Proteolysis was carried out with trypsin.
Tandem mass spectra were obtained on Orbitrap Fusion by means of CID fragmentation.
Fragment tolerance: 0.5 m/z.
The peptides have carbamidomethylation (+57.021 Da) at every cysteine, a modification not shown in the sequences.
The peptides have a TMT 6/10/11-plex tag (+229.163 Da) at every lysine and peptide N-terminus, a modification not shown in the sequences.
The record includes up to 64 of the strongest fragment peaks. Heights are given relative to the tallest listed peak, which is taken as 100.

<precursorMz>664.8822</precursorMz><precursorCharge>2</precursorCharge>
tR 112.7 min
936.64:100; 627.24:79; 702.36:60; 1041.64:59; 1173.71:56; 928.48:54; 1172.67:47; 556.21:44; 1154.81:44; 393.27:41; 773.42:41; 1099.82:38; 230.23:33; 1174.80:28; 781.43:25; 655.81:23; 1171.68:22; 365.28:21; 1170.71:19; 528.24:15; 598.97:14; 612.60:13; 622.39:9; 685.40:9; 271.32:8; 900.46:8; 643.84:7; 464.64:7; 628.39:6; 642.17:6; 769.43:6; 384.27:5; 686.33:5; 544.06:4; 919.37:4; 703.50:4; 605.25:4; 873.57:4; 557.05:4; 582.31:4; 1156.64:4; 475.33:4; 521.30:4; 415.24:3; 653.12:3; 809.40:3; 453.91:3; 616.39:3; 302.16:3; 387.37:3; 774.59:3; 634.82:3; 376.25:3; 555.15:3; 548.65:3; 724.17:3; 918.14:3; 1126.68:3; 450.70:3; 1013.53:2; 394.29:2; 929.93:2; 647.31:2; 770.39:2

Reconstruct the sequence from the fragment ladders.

Neutral mass 1327.750 Da (precursor m/z 664.8822, 2+).

y series from the C-terminal end, starting value H2O + H+ (19.018):
y? 605.25: +586.23 = a gap, not read here
y? 702.36: +97.11 = P
y? 773.42: +71.06 = A
y? 936.64: +163.22 = Y
Whole peptide (MH+) minus the last y ion: 392.12 = Y with the terminal +229.16

b ions, from the N-terminus, starting at a proton (1.007):
b1 393.27: +392.26 = Y with the terminal +229.16
b2 556.21: +162.94 = Y
b3 627.24: +71.03 = A
b5 781.43: +154.19 = a gap (could be G + P, in either order)
b6 928.48: +147.05 = F
b7 1041.64: +113.16 = L/I
b8 1154.81: +113.17 = L/I
Subtract the last b ion from the whole peptide (MH+, less water): 155.94 = R

Between the cleavages of b 781.43 and y 605.25, by the precursor mass: 56.92 = G

YYAPGFLLR is the matched peptide, and its calculated mass is 1327.749 Da. The mass differences alone cannot distinguish L from I.

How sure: 99%
Peak identities: 936.64 -> y8; 627.24 -> b3; 702.36 -> y6; 1041.64 -> b7; 928.48 -> b6; 556.21 -> b2; 1154.81 -> b8; 393.27 -> b1; 773.42 -> y7; 781.43 -> b5; 655.81 -> prec-H2O^2; 365.28 -> a1; 528.24 -> a2; 685.40 -> y6-NH3; 271.32 -> y2-NH3; 900.46 -> a6; 628.39 -> b3+i; 384.27 -> y3-NH3; 686.33 -> y6-NH3+i; 703.50 -> y6+i; 605.25 -> y5; 557.05 -> b2+i; 387.37 -> y7^2; 774.59 -> y7+i; 1126.68 -> a8; 1013.53 -> a7; 394.29 -> b1+i